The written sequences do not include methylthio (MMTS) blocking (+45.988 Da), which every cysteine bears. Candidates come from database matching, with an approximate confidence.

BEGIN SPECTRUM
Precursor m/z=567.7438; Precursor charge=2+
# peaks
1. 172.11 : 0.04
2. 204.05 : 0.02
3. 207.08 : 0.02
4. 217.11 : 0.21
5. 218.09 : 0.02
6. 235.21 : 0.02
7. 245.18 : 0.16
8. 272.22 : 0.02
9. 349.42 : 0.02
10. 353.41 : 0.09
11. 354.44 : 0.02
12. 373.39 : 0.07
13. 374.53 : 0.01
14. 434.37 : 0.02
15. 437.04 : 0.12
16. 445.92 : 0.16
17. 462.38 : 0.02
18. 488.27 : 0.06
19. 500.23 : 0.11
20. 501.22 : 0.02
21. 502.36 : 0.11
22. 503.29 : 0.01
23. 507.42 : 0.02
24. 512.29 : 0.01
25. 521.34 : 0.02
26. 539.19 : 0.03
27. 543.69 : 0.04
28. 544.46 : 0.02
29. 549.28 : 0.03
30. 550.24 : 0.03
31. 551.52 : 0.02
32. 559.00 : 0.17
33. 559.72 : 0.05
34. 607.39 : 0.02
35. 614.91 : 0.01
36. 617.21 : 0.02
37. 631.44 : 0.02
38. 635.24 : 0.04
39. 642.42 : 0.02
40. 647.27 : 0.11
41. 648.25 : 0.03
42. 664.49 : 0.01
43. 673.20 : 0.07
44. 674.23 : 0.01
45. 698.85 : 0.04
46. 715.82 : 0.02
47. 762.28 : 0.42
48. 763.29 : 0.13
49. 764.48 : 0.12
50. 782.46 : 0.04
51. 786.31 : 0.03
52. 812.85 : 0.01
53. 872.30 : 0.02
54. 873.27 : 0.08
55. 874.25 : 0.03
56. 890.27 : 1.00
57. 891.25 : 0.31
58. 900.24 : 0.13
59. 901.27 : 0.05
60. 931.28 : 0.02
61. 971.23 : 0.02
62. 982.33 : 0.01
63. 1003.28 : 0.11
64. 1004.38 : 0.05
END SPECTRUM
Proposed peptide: MLQDFFCGK (secure)
Chemical formula: C50H75N11O13S3
Theoretical neutral mass: 1133.4708 Da
Precursor error: +2.0 ppm
Bond coverage: 7 of 8
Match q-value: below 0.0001
Protein match: Heat shock protein 70 (BEMITA_LOCUS5933, A0A9P0A9T5)
Protein positions: 351-359
Residues whose order the peaks leave open: G8-K9
What each peak is: y7 (890.27), y6 (762.28), y7+i (891.25), a2 (217.11), prec-H2O^2 (559.00), y7^2 (445.92), b2 (245.18), y6+i (763.29), y8^2 (502.36), y8 (1003.28), y4 (500.23), y5 (647.27), y7-NH3 (873.27), b4 (488.27), y8+i (1004.38), b6 (782.46), b5 (635.24), y7-NH3+i (874.25), y5+i (648.25), b7 (931.28), y7-H2O (872.30), y4+i (501.22)

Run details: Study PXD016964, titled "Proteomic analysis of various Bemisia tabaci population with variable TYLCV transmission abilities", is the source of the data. Sample from Bemisia tabaci. Protease for the digest: trypsin. For these measurements the instrument was LTQ Orbitrap Velos. MS2 resolution: low (0.5 m/z tolerance).